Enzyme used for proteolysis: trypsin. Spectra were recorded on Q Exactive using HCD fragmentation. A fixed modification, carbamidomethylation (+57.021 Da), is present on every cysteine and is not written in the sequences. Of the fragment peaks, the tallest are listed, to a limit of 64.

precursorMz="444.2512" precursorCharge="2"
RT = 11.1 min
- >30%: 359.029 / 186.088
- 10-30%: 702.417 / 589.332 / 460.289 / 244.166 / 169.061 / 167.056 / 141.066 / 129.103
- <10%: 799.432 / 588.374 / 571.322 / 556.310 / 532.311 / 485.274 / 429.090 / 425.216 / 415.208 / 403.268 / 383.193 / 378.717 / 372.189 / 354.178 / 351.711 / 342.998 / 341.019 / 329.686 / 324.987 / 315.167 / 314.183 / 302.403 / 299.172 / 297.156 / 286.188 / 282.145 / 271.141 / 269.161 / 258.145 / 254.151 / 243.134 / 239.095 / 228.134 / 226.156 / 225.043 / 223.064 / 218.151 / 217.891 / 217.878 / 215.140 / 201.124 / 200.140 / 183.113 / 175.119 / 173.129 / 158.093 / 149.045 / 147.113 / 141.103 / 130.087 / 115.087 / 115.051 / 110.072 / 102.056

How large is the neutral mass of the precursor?
A neutral mass of 886.488 Da follows from (m/z − 1.00728) × 2.

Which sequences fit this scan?
ANLEK[GG]AK [99%]

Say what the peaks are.
y1+: 147.113
y2+: 218.151
y3+: 460.289
y4+: 589.332
y5+: 702.417
y5++: 351.711
b2+: 186.088
b3+: 299.172
y1-H2O+: 129.103
y1-NH3+: 130.087
y2-H2O+: 200.140
y2-NH3+: 201.124
y4-H2O+: 571.322
y6-NH3+: 799.432
b2-NH3+: 169.061
b3-NH3+: 282.145
a2+: 158.093
int(LEK[GG]): 485.274
int(LEK[GG]A): 556.310
E immonium: 102.056

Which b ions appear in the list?
b2 and b3.

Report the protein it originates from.
Myosin-9 (MYH9, P35579), residues 1213 to 1219.

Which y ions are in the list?
y1, y2, y3, y4 and y5.